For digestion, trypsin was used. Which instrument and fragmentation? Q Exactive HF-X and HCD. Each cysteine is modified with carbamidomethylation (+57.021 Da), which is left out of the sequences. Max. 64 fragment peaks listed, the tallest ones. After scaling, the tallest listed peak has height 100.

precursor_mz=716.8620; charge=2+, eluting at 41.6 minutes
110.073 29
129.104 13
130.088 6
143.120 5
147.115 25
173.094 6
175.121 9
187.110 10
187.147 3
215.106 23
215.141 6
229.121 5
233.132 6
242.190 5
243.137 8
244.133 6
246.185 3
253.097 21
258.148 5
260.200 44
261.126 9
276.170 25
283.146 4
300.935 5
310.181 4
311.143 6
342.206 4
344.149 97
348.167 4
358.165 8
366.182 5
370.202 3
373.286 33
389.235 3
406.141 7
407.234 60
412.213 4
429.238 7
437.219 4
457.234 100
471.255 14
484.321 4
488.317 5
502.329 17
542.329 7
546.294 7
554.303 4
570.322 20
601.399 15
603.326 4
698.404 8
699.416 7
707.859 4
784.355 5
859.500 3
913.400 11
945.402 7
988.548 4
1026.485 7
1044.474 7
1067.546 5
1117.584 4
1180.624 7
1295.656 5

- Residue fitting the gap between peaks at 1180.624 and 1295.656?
  A difference of 115.032 is observed; it matches aspartate (D), residue mass 115.027.

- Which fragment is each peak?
  147.12 -> y1, 488.32 -> y4, 1067.55 -> y9, 1180.62 -> y10, 1295.66 -> y11, 253.10 -> b2, 366.18 -> b3, 437.22 -> b4, 945.40 -> b8, 1044.47 -> b9, 129.10 -> y1-H2O, 130.09 -> y1-NH3, 258.15 -> y2-H2O, 348.17 -> b3-H2O, 707.86 -> parent-H2O^2, 110.07 -> imm. H

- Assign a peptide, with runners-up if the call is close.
  HDLAETYDVIEK (confidence 0.99)